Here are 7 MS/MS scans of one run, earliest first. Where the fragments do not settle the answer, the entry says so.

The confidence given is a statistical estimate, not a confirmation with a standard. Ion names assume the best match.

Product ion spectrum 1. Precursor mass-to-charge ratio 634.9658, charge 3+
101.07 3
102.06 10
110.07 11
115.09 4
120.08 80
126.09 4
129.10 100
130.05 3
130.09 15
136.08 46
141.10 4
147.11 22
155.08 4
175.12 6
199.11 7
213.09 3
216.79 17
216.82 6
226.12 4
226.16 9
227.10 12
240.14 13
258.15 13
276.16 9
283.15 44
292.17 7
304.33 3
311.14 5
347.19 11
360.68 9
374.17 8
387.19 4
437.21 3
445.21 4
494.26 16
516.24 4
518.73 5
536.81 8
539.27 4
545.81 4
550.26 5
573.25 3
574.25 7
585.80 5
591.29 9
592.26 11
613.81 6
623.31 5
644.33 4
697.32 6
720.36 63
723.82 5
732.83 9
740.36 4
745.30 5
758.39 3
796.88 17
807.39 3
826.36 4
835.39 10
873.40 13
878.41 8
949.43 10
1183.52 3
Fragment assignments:
| m/z | ion |
|---|---|
| 129.10 | y1-H2O |
| 120.08 | Imm-F |
| 720.36 | y6 |
| 136.08 | Imm-Y |
| 283.15 | a2 |
| 147.11 | y1 |
| 796.88 | y13^2 |
| 494.26 | y4 |
| 130.09 | y1-NH3 |
| 258.15 | y2-H2O |
| 227.10 | PE internal |
| 347.19 | y3 |
| 592.26 | b9^2 |
| 949.43 | y8 |
| 102.06 | Imm-E |
| 835.39 | y7 |
| 360.68 | y6^2 |
| 276.16 | y2 |
| 732.83 | y12^2 |
| 878.41 | y14^2 |
| 374.17 | PEF internal |
| 292.17 | YK internal |
| 199.11 | PE-CO internal |
| 574.25 | PEFAQ[Deamidated] internal |
| 697.32 | b5 |
| 723.82 | y12-H2O^2 |
| 311.14 | b2 |
| 550.26 | b4-H2O |
| 623.31 | y5 |
| 445.21 | PEFA internal |
| 826.36 | b6 |
| 516.24 | KEEE internal |
| 387.19 | KEE internal |
| 539.27 | y9^2 |
| 1183.52 | b9 |
| 213.09 | DP internal |
Plausible peptides:
#1 FYKEEEKNDPEFAQ[Deamidated]K (prob. 0.99)
PTMs: deamidation on Q14; Intensity explained: 78%; Order not shown by the fragments: none

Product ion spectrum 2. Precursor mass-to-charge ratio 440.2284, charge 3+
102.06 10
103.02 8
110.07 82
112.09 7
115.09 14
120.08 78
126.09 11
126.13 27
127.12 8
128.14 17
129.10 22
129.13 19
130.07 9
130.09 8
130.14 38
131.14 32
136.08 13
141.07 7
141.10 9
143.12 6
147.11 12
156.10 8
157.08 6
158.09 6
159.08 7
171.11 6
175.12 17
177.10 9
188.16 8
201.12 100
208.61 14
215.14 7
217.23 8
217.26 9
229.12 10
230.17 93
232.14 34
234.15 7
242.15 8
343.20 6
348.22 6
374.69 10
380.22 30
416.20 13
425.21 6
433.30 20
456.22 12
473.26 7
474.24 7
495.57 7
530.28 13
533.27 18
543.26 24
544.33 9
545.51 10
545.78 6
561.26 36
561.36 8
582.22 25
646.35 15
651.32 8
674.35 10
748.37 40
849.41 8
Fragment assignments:
| m/z | ion |
|---|---|
| 201.12 | a2 |
| 748.37 | y6 |
| 129.10 | y1-H2O |
| 147.11 | y1 |
| 374.69 | y6^2 |
| 229.12 | b2 |
| 102.06 | Imm-E |
| 242.15 | IAG internal |
| 849.41 | y7 |
| 130.09 | y1-NH3 |
| 651.32 | y5 |
| 234.15 | y2 |
| 545.78 | y10^2 |
| 425.21 | y7^2 |
| 343.20 | AGLT internal |
Plausible peptides:
#1 DIAGLTPC[Carbamidomethyl]KESK (prob. 0.90)
PTMs: carbamidomethylation on C8; Intensity explained: 23%; Order not shown by the fragments: D1-I2, A3-L5, C8-E10

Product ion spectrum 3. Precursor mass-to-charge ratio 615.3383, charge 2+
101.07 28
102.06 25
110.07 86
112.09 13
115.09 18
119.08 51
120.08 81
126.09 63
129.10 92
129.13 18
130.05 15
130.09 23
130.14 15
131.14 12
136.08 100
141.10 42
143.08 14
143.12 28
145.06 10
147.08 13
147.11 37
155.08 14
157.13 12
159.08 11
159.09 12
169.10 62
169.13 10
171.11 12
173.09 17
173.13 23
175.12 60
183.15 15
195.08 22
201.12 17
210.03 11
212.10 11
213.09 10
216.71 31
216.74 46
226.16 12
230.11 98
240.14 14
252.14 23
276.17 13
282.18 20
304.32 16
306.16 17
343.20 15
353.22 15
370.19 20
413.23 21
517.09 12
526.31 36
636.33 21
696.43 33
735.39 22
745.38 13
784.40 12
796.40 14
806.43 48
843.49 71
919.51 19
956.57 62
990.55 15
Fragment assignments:
| m/z | ion |
|---|---|
| 129.10 | y1-H2O |
| 806.43 | y8 |
| 147.11 | y1 |
| 130.09 | y1-NH3 |
| 735.39 | y7 |
| 636.33 | y6 |
| 919.51 | y9 |
| 115.09 | a2 |
| 990.55 | y10 |
| 240.14 | b3 |
| 143.08 | b2 |
Plausible peptides:
#1 AAPAIAVSDSSLK (prob. 0.90)
PTMs: none; Intensity explained: 18%; Order not shown by the fragments: S8-L12

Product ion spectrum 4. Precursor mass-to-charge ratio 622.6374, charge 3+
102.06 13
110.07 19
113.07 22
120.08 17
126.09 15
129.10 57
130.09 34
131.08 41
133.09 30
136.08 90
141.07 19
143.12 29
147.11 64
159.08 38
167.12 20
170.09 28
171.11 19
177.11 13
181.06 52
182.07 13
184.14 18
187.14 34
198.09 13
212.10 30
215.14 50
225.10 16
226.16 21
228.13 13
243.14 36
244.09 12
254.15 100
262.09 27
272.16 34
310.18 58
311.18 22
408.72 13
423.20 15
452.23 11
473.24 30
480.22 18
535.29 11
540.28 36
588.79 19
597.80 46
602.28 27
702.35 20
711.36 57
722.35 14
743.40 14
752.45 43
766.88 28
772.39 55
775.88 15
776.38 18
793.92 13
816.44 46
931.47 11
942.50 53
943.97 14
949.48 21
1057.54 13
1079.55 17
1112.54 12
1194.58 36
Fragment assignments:
| m/z | ion |
|---|---|
| 254.15 | b3-H2O |
| 136.08 | Imm-Y |
| 147.11 | y1 |
| 310.18 | y2 |
| 129.10 | y1-H2O |
| 772.39 | y6 |
| 131.08 | a2 |
| 159.08 | b2 |
| 272.16 | b3 |
| 130.09 | y1-NH3 |
| 473.24 | y3 |
| 602.28 | y4 |
| 311.18 | y2 M+1 |
| 141.07 | b2-H2O |
| 110.07 | Imm-H |
| 423.20 | GIN[Deamidated]H internal |
| 102.06 | Imm-E |
| 228.13 | GGI internal |
| 244.09 | EGG internal |
Plausible peptides:
#1 GTLEGGIN[Deamidated]HK[Malonyl]GIEYYK (prob. 0.35)
#2 something unlisted (prob. 0.65)

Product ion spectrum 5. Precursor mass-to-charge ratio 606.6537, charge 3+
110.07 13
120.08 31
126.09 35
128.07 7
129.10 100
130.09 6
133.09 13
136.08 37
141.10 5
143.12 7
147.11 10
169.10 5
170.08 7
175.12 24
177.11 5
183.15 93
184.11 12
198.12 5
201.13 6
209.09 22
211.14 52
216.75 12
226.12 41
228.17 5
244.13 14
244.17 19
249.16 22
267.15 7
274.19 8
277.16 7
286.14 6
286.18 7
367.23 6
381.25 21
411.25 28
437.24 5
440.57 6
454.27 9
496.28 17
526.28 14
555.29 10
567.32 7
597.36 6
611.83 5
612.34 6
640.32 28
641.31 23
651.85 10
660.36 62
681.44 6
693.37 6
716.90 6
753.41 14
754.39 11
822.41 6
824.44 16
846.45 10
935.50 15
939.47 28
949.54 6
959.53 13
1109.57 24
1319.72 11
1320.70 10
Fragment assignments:
| m/z | ion |
|---|---|
| 226.12 | b2-H2O |
| 939.47 | y8 |
| 411.25 | y3 |
| 640.32 | y5 |
| 175.12 | y1 |
| 824.44 | y7 |
| 753.41 | y6 |
| 526.28 | y4 |
| 244.13 | b2 |
| 110.07 | Imm-H |
| 454.27 | b4 |
| 274.19 | y2 |
| 437.24 | b4-NH3 |
Plausible peptides:
#1 DKPLPIK[Malonyl]DALNDHVR via the M+1 peak (prob. 0.90)
PTMs: malonylation on K7; Intensity explained: 22%; Order not shown by the fragments: D1-K2, P3-L4, P5-K7

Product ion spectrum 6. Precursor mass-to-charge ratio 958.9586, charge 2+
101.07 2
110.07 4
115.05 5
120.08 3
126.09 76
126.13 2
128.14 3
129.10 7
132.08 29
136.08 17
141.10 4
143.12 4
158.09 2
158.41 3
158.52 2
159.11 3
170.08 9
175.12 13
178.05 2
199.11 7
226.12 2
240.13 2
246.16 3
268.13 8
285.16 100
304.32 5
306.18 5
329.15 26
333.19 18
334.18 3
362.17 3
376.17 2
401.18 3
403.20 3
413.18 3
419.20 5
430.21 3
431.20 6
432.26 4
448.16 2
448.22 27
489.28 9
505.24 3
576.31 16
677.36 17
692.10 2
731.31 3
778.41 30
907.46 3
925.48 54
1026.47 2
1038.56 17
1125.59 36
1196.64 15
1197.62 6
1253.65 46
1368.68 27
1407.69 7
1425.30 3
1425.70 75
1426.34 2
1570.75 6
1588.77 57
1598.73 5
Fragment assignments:
| m/z | ion |
|---|---|
| 1425.70 | y15 |
| 1588.77 | y16 |
| 925.48 | y9 |
| 1253.65 | y13 |
| 1125.59 | y11 |
| 778.41 | y8 |
| 1368.68 | y14 |
| 329.15 | b2 |
| 333.19 | y3 |
| 1038.56 | y10 |
| 136.08 | Imm-Y |
| 677.36 | y7 |
| 576.31 | y6 |
| 1196.64 | y12 |
| 175.12 | y1 |
| 489.28 | y5 |
| 1407.69 | y15-H2O |
| 1570.75 | y16-H2O |
| 432.26 | y4 |
| 246.16 | y2 |
| 120.08 | Imm-F |
| 907.46 | y9-H2O |
| 158.09 | y1-NH3 |
Plausible peptides:
#1 NK[Malonyl]YGN[Deamidated]GASIFTTSGVSAR (prob. 0.90)
PTMs: malonylation on K2 and deamidation on N5; Intensity explained: 57%; Order not shown by the fragments: N1-K2

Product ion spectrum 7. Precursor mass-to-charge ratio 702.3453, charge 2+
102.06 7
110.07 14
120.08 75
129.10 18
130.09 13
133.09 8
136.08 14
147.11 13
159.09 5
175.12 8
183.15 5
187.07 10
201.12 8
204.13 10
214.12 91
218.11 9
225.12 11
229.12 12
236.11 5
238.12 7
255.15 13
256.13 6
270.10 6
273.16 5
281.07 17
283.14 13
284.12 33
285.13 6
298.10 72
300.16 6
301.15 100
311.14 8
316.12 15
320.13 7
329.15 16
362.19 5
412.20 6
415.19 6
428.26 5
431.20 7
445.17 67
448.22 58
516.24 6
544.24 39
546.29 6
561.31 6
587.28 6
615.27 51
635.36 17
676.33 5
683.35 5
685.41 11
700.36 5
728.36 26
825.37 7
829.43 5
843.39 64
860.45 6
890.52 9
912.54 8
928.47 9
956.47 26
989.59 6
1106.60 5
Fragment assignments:
| m/z | ion |
|---|---|
| 301.15 | y3 |
| 120.08 | Imm-F |
| 298.10 | b2 |
| 445.17 | b3 |
| 843.39 | b7 |
| 448.22 | y4 |
| 615.27 | b5 |
| 544.24 | b4 |
| 284.12 | y3-NH3 |
| 956.47 | b8 |
| 728.36 | b6 |
| 129.10 | y1-H2O |
| 110.07 | Imm-H |
| 130.09 | y1-NH3 |
| 283.14 | y3-H2O |
| 147.11 | y1 |
| 229.12 | ID internal |
| 204.13 | y2 |
| 928.47 | a8 |
| 201.12 | ID-CO internal |
| 825.37 | b7-H2O |
| 431.20 | y4-NH3 |
| 860.45 | y8 |
| 300.16 | AID internal |
| 561.31 | y5 |
| 285.13 | HF internal |
| 587.28 | a5 |
| 516.24 | a4 |
| 270.10 | a2 |
| 676.33 | y6 |
| 1106.60 | y10 |
| 700.36 | a6 |
Plausible peptides:
#1 C[Carbamidomethyl]HFVAIDIFN[Ammonia-loss]GK (prob. 0.75)
#2 something unlisted (prob. 0.25)

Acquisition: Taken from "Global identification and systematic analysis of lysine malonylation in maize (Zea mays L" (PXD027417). The sample was taken from Zea mays. Conditions of this sample: strain: Qingnong-11; material: young leaves; time: four-leaf stage; setting: greenhouse, 25 °C; extract: anti-malonyllysine antibody enrichment of tryptic peptides. The enzyme used for digestion was trypsin. Instrument: Q Exactive Plus, HCD.